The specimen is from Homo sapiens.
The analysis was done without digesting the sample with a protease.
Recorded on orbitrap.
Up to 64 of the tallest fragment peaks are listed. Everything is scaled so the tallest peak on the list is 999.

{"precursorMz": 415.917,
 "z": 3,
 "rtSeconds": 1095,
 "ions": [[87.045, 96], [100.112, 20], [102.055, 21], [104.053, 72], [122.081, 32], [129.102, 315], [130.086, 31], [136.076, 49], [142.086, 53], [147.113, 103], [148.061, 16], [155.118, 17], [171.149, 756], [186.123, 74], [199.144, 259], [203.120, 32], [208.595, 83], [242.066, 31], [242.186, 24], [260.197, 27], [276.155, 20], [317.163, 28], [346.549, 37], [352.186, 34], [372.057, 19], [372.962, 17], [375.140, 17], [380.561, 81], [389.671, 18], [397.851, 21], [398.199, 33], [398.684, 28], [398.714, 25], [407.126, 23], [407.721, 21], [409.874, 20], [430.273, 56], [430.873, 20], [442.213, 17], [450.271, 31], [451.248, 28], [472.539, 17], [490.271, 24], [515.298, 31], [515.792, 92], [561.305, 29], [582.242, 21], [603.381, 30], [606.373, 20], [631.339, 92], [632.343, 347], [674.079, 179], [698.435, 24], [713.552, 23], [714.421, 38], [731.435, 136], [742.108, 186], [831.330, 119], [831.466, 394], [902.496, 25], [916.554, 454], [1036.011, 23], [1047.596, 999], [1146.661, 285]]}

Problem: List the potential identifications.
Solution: VVMGKQQSKLK
Match probability: 0.99
Runners-up: none

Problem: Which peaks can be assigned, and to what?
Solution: 1047.596 is y9+, 171.149 is a2+, 916.554 is y8+, 129.102 is y1-H2O+, 1146.661 is y10+, 199.144 is b2+, 731.435 is y6+, 147.113 is y1+, 515.792 is y9-NH3++, 186.123 is internal-GK, 104.053 is imm(M), 430.273 is y7++, 714.421 is y6-NH3+, 450.271 is y8-NH3++, 515.298 is b5+, 130.086 is y1-NH3+, 603.381 is y5+, 317.163 is internal-MGK, 260.197 is y2+, 242.186 is y2-H2O+

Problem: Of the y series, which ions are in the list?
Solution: y1, y2, y5, y6, y7, y8, y9 and y10.